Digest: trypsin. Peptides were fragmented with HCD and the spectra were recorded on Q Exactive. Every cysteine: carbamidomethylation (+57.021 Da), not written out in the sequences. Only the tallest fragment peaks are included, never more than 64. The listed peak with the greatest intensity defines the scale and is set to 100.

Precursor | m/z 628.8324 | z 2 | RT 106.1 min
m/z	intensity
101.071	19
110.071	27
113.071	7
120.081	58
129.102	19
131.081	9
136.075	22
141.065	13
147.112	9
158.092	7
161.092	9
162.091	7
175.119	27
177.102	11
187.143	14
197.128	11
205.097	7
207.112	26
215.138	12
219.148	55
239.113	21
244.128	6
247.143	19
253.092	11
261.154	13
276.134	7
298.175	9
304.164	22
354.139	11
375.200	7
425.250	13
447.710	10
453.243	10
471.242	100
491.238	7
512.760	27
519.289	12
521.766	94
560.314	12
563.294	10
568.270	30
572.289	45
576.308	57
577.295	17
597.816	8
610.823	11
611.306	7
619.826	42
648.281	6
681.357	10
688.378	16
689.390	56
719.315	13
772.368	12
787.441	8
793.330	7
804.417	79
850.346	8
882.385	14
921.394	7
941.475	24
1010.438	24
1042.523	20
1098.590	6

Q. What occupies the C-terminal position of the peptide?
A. Arginine, R.

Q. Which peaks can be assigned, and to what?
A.
y1 +R	175.119
y5	519.289
y6 +G	576.308
y7 +L	689.390
y8 +D	804.417
y9 +H	941.475
y9 2+	471.242
y10 +T	1042.523
y10 2+	521.766
y11 2+ +T	572.289
b2 +LT	215.138
b4 +TH	453.243
b5 +D	568.270
b6 +L	681.357
y1-NH3	158.092
y10-H2O 2+	512.760
b2-H2O	197.128
b3-H2O	298.175
a2	187.143
a4	425.250
precursor-H2O 2+	619.826
internal TH	239.113
internal HD	253.092
internal THD	354.139
imm H	110.071

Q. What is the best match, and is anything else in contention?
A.
1. LTTHDLGGLSSR (firm)

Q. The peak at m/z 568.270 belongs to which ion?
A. Identity of m/z 568.270: b5 - the first 5 residues (LTTHD), charge 1+.

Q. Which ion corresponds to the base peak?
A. Ion y9 2+ is the peak at m/z 471.242: the last 9 residues (HDLGGLSSR), charge 2+.

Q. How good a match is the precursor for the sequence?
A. The deviation from the calculated m/z of 628.8333 is -1.4 ppm.

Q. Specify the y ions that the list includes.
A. y1, y5, y6, y7, y8, y9, y10 and y11.